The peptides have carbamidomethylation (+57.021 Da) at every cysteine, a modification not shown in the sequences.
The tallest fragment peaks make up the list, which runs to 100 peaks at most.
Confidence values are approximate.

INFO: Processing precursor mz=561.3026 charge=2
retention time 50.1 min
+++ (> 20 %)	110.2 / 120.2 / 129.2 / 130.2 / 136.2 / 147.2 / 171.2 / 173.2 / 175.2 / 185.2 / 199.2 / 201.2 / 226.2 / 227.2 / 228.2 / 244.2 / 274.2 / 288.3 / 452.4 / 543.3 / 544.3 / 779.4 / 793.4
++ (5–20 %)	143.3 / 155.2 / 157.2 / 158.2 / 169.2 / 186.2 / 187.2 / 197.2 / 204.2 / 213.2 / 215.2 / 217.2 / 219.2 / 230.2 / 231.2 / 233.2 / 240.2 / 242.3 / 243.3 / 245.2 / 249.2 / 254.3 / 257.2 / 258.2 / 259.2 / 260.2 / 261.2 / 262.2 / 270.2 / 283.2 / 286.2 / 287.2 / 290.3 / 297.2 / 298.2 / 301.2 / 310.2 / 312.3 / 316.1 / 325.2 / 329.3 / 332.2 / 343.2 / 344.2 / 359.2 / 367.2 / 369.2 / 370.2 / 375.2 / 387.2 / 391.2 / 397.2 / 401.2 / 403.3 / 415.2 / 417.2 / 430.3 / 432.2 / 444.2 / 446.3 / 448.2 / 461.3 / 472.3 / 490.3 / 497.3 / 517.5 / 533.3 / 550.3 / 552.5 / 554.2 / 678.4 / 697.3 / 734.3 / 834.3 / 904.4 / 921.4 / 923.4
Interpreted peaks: imm F 120.2, y1-18 157.2, a2 173.2, y1 175.2, b2 201.2, y2-18 270.2, y2 288.3, a3 301.2, b3-17 312.3, b3 329.3, y3 403.3, b4 444.2, y4-17 533.3, y4 550.3, parent-18^2 552.5, y5 678.4, y6 793.4, b7 834.3
Best candidate: SLQDKFDLR [very high]
Molecular formula: C49H80N14O16; Share of listed intensity explained: 26%; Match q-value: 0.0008; Order not shown by the fragments: S1-L2

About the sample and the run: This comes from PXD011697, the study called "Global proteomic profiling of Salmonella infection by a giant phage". Organism: Salmonella phage SPN3US. Recorded for this sample: material: cells; medium: M9CA medium with glucose. Proteolysis was carried out with trypsin. Run on Orbitrap Fusion Lumos. MS2 resolution: low (0.5 m/z tolerance).